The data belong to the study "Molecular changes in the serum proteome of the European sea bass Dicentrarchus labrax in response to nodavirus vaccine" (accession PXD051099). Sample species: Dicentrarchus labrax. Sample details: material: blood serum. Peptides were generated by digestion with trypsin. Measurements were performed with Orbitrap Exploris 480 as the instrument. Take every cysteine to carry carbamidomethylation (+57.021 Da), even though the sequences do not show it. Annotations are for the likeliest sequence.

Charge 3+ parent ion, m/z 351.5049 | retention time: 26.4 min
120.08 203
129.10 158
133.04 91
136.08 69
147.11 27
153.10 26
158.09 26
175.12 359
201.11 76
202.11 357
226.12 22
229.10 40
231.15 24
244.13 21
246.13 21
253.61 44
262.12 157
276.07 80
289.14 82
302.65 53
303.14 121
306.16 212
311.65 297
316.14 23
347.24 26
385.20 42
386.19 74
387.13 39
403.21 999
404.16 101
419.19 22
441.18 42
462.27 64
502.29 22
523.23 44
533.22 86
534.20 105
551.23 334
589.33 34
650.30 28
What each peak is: imm(F) at 120.08 | a(1) at 133.04 | y(1)-NH3 at 158.09 | y(1) at 175.12 | int(PM-CO) at 201.11 | y(3)^2 at 202.11 | int(PM) at 229.10 | int(DK) at 244.13 | b(2) at 276.07 | y(2) at 306.16 | y(3)-H2O at 385.20 | b(3)-NH3 at 387.13 | y(3) at 403.21 | b(3) at 404.16 | a(4) at 523.23 | b(4)-H2O at 533.22 | b(4)-NH3 at 534.20 | b(4) at 551.23 | b(5) at 650.30
Candidate peptides:
1. CDKFVPMR, confident
Precursor mass error: -1.4 ppm | Share of listed intensity explained: 70% | Observed mass: 1051.493 Da